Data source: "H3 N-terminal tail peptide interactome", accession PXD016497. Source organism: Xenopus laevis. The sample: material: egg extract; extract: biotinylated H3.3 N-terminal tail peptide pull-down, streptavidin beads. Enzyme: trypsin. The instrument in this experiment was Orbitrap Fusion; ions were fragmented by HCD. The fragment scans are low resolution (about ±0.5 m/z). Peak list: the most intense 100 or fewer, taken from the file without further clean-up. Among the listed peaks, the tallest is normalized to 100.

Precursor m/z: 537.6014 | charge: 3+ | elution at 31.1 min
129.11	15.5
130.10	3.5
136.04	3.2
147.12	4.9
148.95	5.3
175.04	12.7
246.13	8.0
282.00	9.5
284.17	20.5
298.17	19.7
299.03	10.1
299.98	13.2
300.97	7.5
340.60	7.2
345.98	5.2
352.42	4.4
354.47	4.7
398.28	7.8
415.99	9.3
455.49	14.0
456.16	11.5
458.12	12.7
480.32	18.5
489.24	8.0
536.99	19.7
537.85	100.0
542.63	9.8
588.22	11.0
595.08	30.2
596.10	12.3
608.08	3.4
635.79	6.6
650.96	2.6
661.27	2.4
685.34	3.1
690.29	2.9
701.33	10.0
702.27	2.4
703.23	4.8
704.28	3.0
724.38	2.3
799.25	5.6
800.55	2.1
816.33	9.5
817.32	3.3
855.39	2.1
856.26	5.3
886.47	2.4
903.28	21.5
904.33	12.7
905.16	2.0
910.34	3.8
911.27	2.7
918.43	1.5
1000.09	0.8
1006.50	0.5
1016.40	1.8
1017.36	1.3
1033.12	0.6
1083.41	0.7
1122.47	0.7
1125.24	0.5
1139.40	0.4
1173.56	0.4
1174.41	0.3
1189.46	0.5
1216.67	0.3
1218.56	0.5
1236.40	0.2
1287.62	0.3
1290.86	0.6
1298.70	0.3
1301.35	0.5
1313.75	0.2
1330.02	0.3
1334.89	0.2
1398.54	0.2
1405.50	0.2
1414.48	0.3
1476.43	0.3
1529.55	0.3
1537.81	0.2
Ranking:
1. ARDDHISDLVNEAR (99%)
Formula: C65H107N23O25
Error: +0.9 ppm
Cleavages seen: 9 of 13
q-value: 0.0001
From protein: ATPase, H+ transporting, lysosomal 31kDa, V1 subunit E1 L homeolog (atp6v1e1.L, Q7SZ08)
Protein's organism: Xenopus laevis
Measured neutral mass: 1609.782 Da
Stretches of unproven order: A1-D4, N11-E12
What each peak is: 175.04 is y1, 246.13 is y2, 298.17 is b5 2+, 354.47 is b6 2+, 398.28 is b7 2+, 455.49 is b8 2+, 458.12 is b4, 489.24 is y4, 588.22 is y5, 595.08 is b5, 596.10 is b5 13C, 690.29 is b6-H2O, 701.33 is y6, 702.27 is y6 13C, 799.25 is y7-NH3, 816.33 is y7, 817.32 is y7 13C, 886.47 is y8-NH3, 903.28 is y8, 904.33 is y8 13C, 910.34 is b8, 911.27 is b8 13C, 1016.40 is y9, 1017.36 is y9 13C, 1122.47 is b10